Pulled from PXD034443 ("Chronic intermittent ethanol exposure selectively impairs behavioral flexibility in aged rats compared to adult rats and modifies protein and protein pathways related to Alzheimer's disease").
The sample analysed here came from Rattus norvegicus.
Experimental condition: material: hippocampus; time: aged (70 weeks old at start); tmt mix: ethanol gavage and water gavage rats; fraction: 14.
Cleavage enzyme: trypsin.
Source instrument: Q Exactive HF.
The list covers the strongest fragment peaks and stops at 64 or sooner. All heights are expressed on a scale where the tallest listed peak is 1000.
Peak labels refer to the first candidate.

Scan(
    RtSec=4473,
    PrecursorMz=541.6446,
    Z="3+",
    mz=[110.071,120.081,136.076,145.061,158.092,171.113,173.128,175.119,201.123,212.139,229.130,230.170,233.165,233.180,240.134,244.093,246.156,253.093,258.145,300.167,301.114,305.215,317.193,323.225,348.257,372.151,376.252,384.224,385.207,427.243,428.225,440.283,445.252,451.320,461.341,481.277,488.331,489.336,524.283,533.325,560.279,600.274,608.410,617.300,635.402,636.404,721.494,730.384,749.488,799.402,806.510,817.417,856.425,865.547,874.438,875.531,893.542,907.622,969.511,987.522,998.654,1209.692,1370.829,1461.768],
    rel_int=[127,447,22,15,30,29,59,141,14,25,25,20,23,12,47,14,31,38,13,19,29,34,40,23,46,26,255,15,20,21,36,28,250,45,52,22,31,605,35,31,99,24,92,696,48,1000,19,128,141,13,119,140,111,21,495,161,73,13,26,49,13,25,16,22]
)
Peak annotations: 175.12 is y1 +R; 246.16 is y2 +A; 317.19 is y3 +A; 445.25 is y4 +Q; 560.28 is y5 +D; 617.30 is y6 +G; 730.38 is y7 +L; 817.42 is y8 +S; 874.44 is y9 +G; 987.52 is y10 +I; 376.25 is b1 +[TMTpro]-A; 489.34 is b2 +I; 636.40 is b3 +F; 749.49 is b4 +I; 806.51 is b5 +G; 893.54 is b6 +S; 158.09 is y1-NH3; 229.13 is y2-NH3; 300.17 is y3-NH3; 427.24 is y4-H2O; 428.23 is y4-NH3; 600.27 is y6-NH3; 799.40 is y8-H2O; 856.43 is y9-H2O; 969.51 is y10-H2O; 875.53 is b6-H2O; 348.26 is a1; 461.34 is a2; 608.41 is a3; 721.49 is a4; 865.55 is a6; 145.06 is GS internal; 171.11 is IG internal; 173.13 is SL-CO internal; 201.12 is SL internal; 240.13 is IGS-H2O internal; 244.09 is DQ internal; 258.15 is IGS internal; 301.11 is GDQ internal; 372.15 is GDQA internal; 120.08 is imm F; 305.22 is cleaved tag
Best hit: [TMTpro]-AIFIGSLGDQAAR
Certainty: near certain
PTMs: a TMTpro tag on the N-terminus | Formula: C66[13C]7H120N18[15N]2O21 | Monoisotopic mass: 1621.9112 Da | Error: +0.4 ppm | Intensity explained: 90% | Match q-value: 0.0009 | Protein: von Willebrand factor A domain-containing protein 8 (Vwa8, A0A0G2K3W1) | Position in protein: 1858-1870 | Species: Rattus norvegicus | Neutral mass: 1621.912 Da